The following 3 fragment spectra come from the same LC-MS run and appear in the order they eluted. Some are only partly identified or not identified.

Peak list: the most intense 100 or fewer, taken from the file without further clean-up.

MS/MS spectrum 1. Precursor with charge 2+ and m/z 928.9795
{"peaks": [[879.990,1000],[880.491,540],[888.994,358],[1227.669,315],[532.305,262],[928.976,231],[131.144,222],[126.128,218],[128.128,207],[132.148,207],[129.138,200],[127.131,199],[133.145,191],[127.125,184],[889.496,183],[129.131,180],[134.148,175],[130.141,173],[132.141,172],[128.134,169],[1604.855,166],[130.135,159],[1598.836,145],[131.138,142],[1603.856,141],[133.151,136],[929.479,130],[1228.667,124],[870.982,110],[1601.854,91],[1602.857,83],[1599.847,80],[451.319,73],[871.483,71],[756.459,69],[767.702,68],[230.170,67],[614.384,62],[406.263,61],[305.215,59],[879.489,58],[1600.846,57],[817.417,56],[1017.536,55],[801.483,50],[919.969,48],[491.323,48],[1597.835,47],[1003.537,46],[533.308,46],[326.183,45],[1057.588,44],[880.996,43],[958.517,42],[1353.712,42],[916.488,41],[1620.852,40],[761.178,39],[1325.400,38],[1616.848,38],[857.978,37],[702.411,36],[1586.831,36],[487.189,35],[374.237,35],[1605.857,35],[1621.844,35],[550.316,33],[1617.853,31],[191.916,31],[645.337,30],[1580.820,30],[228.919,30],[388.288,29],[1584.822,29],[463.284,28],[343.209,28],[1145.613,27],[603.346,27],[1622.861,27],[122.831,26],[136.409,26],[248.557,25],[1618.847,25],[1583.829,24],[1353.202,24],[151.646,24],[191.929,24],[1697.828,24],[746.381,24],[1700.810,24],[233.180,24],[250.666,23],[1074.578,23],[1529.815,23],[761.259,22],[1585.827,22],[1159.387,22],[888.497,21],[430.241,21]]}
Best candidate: [TMTpro]-S[Phospho]TQVVSDAAYK[TMTpro] (80%); else [TMTpro]-ST[Phospho]QVVSDAAYK[TMTpro] (10%)
The doubt is over which residue is modified.
Taxon: Mus musculus
Assignments for the leading candidate: 451.32 (y1), 614.38 (y2), 756.46 (y4), 958.52 (y6), 1057.59 (y7), 603.35 (b3-H3PO4), 702.41 (b4-H3PO4), 801.48 (b5-H3PO4), 1003.54 (b7-H3PO4), 1074.58 (b8-H3PO4), 1145.61 (b9-H3PO4), 305.22 (whole tag), 126.13 (reporter ion), 127.13 (reporter ion), 127.13 (reporter ion), 128.13 (reporter ion), 128.13 (reporter ion), 129.13 (reporter ion), 129.14 (reporter ion), 130.14 (reporter ion), 130.14 (reporter ion), 131.14 (reporter ion), 131.14 (reporter ion), 132.14 (reporter ion), 132.15 (reporter ion), 133.15 (reporter ion), 133.15 (reporter ion), 134.15 (reporter ion)
Further peaks fit a co-eluting peptide: [TMTpro]-TGS[Phospho]PLTVATGASSPAR (2+), giving 343.21 (y3), 430.24 (y4), 463.28 (b2), 645.34 (y7), 746.38 (y8), 817.42 (y9), 916.49 (y10), 1017.54 (y11), 1227.67 (y13)

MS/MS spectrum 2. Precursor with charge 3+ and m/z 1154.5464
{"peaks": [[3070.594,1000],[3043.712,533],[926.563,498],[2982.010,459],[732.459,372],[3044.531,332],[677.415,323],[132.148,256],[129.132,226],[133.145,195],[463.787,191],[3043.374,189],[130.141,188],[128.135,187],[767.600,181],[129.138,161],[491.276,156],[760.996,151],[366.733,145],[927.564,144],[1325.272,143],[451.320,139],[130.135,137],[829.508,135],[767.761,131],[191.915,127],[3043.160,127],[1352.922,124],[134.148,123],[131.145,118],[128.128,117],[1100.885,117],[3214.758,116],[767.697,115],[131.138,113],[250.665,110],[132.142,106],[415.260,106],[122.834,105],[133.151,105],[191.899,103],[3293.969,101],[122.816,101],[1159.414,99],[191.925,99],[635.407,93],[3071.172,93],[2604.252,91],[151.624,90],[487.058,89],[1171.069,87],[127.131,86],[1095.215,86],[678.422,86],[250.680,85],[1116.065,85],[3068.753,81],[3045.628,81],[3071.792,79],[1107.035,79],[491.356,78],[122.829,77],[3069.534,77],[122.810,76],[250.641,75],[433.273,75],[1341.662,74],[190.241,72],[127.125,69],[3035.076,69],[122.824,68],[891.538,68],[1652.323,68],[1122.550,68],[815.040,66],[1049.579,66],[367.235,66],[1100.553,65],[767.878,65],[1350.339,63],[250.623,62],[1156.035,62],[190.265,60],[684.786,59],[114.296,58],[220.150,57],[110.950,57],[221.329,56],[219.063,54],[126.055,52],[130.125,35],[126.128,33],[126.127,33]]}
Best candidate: none found

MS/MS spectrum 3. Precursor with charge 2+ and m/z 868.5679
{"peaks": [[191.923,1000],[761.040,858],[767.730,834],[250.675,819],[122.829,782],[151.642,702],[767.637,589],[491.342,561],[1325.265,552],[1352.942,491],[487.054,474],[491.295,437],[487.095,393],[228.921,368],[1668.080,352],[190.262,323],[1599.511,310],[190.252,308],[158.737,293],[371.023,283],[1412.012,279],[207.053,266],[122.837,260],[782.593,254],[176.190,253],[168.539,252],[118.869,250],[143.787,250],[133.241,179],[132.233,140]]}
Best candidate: not identified

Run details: The sample under study is from Mus musculus. The study characterises knock-in mice carrying a human autism-linked Dyrk1a frameshift mutation (I48K) and tests whether early chronic lithium treatment rescues their phenotypes. Whole-brain phospho-proteomes were compared between wild-type and mutant mice, vehicle- or lithium-treated, at postnatal day 21. Only two fraction runs are deposited, so each run likely holds several conditions. Experimental condition: material: whole brain; time: postnatal day 21; extract: phosphopeptide immunoaffinity enrichment. The proteins underwent trypsin digestion. Precursors were fragmented using HCD; instrument: Orbitrap Fusion.